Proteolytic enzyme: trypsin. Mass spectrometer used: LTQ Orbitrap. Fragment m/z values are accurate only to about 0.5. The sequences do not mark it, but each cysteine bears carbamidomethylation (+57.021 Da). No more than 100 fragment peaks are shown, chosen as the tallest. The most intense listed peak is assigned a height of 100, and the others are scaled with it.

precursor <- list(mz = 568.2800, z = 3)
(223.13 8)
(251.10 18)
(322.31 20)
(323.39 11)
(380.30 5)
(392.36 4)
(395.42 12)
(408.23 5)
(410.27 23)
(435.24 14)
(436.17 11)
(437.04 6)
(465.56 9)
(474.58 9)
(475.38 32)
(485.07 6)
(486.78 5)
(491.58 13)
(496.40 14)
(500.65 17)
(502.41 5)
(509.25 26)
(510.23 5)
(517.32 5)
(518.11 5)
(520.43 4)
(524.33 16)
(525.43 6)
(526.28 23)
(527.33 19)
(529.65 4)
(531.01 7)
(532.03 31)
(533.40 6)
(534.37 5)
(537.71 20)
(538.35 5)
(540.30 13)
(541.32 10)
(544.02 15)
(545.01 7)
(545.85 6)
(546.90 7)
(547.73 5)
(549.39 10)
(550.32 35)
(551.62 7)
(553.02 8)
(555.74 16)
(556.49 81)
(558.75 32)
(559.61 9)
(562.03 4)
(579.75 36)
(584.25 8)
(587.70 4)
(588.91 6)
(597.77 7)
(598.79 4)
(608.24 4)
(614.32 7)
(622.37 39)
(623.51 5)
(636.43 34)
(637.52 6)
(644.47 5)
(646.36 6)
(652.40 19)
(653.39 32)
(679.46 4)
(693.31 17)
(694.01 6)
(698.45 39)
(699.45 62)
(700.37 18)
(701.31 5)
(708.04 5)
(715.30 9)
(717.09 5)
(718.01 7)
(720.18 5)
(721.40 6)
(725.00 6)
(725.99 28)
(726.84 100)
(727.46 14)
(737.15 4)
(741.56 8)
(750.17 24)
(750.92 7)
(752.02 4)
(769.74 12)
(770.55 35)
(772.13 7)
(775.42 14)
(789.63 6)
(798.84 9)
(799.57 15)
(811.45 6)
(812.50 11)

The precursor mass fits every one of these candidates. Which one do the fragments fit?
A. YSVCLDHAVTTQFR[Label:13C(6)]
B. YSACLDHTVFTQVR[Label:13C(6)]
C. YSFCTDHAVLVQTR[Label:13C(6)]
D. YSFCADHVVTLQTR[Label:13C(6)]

Answer: C

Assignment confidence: secure
Assignments: a2 (223.13), b2 (251.10), y3 (410.27), y8^2 (465.56), y4 (509.25), y4 iso1 (510.23), y5 (622.37), y5 iso1 (623.51), y11^2 (653.39), y6 (721.40), y12^2 (726.84), y13^2 (770.55)